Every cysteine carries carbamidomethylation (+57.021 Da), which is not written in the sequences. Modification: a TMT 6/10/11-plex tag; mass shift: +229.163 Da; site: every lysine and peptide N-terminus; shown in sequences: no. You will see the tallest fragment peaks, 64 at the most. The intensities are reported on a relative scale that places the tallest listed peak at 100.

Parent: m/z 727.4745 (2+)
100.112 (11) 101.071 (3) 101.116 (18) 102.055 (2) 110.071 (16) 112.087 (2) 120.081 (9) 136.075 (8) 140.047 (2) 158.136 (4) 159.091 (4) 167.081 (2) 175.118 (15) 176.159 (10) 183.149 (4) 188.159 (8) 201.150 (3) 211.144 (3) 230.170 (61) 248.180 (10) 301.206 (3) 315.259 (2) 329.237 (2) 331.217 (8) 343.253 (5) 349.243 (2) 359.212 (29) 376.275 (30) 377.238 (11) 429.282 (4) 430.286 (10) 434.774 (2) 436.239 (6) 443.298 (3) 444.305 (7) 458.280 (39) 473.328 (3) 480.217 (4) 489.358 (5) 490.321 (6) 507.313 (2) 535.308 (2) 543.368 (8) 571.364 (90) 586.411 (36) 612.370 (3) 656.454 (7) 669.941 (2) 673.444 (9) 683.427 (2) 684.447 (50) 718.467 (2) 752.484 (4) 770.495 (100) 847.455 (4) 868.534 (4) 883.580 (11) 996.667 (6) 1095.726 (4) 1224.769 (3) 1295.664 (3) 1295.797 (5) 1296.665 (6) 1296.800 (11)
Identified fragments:
376.275: y1
489.358: y2
586.411: y3
673.444: y4
770.495: y5
883.580: y6
996.667: y7
1095.726: y8
359.212: b1
458.280: b2
571.364: b3
684.447: b4
868.534: b6
752.484: y5-H2O
377.238: y5-NH3^2+
490.321: y7-NH3^2+
331.217: a1
430.286: a2
543.368: a3
656.454: a4
718.467: parent-H2O^2+
183.149: int. IP-CO
211.144: int. IP
102.055: imm(E)
230.170: whole tag
Peptide matches: {"EVLIPSPLK": "high, 99%"}
Mods: only the fixed ones
Elemental formula: C63[13C]8H122N12[15N]2O17
Protein match: AAA+ ATPase domain-containing protein (NEMVEDRAFT_v1g175144, A7SWW2)
Species: Nematostella vectensis
Precursor neutral mass: 1452.934 Da

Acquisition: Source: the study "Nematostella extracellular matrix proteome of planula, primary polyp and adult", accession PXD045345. Species: Nematostella vectensis. Experimental condition: material: decellularized mesoglea (extracellular matrix). Peptides were produced with trypsin as the protease. MS used: Q Exactive.